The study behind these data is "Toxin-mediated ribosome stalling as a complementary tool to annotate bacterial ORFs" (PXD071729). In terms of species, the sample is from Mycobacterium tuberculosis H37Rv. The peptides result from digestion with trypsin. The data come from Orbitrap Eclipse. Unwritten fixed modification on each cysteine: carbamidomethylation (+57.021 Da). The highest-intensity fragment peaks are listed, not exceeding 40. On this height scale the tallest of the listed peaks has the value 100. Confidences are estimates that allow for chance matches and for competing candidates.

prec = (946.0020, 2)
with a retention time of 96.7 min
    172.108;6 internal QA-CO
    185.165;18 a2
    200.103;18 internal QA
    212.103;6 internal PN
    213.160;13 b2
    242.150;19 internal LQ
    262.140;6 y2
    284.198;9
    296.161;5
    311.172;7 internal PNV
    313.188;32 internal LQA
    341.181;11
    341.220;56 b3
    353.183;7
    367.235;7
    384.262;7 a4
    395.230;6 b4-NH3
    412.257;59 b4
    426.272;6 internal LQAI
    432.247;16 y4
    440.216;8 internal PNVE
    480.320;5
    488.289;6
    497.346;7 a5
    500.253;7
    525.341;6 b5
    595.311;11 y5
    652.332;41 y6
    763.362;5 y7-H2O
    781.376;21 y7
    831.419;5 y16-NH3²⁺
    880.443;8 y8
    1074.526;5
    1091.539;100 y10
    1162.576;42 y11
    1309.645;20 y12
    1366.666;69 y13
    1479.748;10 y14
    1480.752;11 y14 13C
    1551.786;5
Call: VLQAIGFAPNVEGYGLDK [99%]
Formula: C87H135N21O26
Calculated mass: 1889.9887 Da
Backbone bonds with an ion: 13 of 17
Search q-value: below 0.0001
Source protein: Dihydrolipoyl dehydrogenase (lpdC, P9WHH9)
Residues: 263-280
Protein's organism: Mycobacterium tuberculosis
Neutral mass: 1889.989 Da
Stretches of unproven order: V1-L2, P9-N10, G15-L16, D17-K18